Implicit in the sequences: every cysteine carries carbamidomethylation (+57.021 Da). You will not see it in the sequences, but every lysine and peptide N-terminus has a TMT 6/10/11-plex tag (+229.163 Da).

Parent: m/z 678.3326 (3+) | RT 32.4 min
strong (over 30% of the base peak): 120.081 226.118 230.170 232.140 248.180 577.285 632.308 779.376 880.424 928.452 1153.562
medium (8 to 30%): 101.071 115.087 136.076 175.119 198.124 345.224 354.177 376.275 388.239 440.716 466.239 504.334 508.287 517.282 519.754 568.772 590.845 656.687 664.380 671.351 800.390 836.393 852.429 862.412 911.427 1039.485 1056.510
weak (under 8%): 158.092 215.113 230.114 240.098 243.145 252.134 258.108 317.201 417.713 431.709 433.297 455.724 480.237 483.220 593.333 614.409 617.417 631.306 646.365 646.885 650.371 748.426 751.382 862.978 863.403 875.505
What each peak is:
* 175.119 = y1 +R
* 232.140 = y2 +G
* 345.224 = y3 +I
* 508.287 = y4 +Y
* 671.351 = y5 +Y
* 800.390 = y6 +E
* 928.452 = y7 +Q
* 1056.510 = y8 +Q
* 1153.562 = y9 +P
* 577.285 = y9^2+
* 317.201 = b1 +S
* 388.239 = b2 +A
* 517.282 = b3 +E
* 632.308 = b4 +D
* 779.376 = b5 +F
* 880.424 = b6 +T
* 158.092 = y1-17
* 215.113 = y2-17
* 911.427 = y7-17
* 455.724 = y7-18^2+
* 1039.485 = y8-17
* 519.754 = y8-18^2+
* 568.772 = y9-17^2+
* 862.412 = b6-18
* 751.382 = a5
* 852.429 = a6
* 198.124 = internal PQ-28
* 226.118 = internal PQ
* 230.114 = internal QE-28
* 240.098 = internal QE-18
* 258.108 = internal QE
* 354.177 = internal PQQ
* 483.220 = internal PQQE
* 101.071 = Q immonium
* 120.081 = F immonium
* 136.076 = Y immonium
* 230.170 = whole tag
Ranked matches:
* SAEDFTPQQEYYIGR | 99%
Calculated mass: 2031.9741 Da
Precursor error: +0.9 ppm
Bond coverage: 14 of 14
Observed mass: 2031.976 Da
Order not shown by the fragments: none

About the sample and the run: Sample from Oceanidesulfovibrio marinus. Sample conditions: run type: fraction series; strain: CS1; material: cells. Proteins were proteolysed with trypsin. Precursors were fragmented using HCD; instrument: Q Exactive Plus.